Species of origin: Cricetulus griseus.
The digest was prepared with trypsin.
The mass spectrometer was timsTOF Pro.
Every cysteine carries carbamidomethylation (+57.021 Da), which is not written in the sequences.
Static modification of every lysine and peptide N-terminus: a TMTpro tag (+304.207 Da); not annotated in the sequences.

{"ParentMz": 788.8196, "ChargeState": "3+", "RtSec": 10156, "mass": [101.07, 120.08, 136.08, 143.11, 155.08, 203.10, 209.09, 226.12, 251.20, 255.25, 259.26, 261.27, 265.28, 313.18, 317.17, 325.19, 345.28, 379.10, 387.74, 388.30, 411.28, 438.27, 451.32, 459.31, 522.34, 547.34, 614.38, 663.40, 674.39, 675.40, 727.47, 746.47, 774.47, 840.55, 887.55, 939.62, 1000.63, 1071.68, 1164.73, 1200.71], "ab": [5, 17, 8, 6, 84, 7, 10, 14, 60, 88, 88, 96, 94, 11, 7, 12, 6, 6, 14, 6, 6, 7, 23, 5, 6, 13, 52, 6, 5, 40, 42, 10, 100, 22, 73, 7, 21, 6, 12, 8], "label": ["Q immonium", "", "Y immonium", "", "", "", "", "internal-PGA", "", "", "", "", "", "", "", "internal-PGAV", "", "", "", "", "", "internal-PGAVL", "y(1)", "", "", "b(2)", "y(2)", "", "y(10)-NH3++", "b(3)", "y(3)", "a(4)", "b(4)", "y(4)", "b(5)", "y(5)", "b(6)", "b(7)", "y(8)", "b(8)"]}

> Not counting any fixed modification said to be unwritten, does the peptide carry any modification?
Negative.

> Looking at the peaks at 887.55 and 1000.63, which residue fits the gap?
The match is leucine or isoleucine (L/I): gap 113.08, residue mass 113.08.

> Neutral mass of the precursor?
Using (m/z − 1.00728) × 3, the mass is 2363.437 Da.

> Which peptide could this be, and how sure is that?
IEQVILAEPGAVLLYK
Assignment confidence: 0.99

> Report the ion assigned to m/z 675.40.
Ion: b(3). m/z: 675.40. Corresponds to the first 3 residues (IEQ), charge 1+.